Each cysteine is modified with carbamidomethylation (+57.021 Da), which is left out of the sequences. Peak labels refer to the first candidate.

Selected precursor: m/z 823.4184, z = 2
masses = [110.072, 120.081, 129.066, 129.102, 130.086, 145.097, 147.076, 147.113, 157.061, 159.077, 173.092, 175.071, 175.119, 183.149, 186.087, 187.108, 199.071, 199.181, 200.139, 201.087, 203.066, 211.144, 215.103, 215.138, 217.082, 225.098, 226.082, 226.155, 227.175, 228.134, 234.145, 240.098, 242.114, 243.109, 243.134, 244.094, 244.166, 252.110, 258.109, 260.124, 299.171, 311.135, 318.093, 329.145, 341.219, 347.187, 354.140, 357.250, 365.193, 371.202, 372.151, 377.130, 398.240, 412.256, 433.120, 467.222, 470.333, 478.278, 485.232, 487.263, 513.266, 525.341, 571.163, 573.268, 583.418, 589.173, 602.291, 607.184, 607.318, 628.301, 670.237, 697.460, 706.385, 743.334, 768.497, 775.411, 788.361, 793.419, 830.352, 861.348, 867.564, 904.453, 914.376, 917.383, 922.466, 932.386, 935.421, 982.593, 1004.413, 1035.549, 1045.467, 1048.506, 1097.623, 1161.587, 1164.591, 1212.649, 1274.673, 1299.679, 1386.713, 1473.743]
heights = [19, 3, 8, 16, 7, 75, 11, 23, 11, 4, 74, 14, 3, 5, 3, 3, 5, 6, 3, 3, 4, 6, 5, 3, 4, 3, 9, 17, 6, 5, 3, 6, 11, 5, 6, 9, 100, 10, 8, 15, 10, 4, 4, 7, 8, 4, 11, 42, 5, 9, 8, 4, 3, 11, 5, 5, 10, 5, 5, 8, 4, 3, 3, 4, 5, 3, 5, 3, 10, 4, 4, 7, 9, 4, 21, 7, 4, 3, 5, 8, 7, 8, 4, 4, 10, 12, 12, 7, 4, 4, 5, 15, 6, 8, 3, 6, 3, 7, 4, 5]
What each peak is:
147.11 y(1)+
244.17 y(2)+
357.25 y(3)+
470.33 y(4)+
583.42 y(5)+
697.46 y(6)+
768.50 y(7)+
867.56 y(8)+
982.59 y(9)+
1097.62 y(10)+
1212.65 y(11)+
1299.68 y(12)+
1386.71 y(13)+
1473.74 y(14)+
173.09 b(2)+
260.12 b(3)+
129.10 y(1)-H2O+
130.09 y(1)-NH3+
226.16 y(2)-H2O+
242.11 b(3)-H2O+
329.15 b(4)-H2O+
145.10 a(2)+
147.08 int SS-CO
157.06 int SS-H2O
159.08 int AS
175.07 int SS
183.15 int LP-CO
186.09 int AN
187.11 int DV-CO
199.18 int LI-CO
200.14 int NL-CO
203.07 int SD
211.14 int LP
215.10 int DV
227.18 int LI
228.13 int NL
299.17 int ANL
318.09 int SDD
341.22 int NLI
377.13 int SSSD
398.24 int VANL
412.26 int ANLI
433.12 int SDDD
Candidate: TASSSDDDVANLILPK
Chance of being right: 99%
Runners-up: none close
Formula: C69H116N18O28 | Monoisotopic mass: 1644.8206 Da | Share of listed intensity explained: 63% | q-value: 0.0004 | Observed mass: 1644.822 Da

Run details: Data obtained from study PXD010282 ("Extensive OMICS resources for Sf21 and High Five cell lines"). Species listed for the study: Spodoptera frugiperda and Trichoplusia ni. Conditions of this sample: strain: Sf21; material: cells; extract: tryptic peptides, high pH reversed-phase prefractionated; method: MaxQuant Andromeda peak list, HCD FTMS. Peptides were produced with trypsin as the protease. Where isotope peaks gave a fragment's charge, it was converted to its singly charged m/z.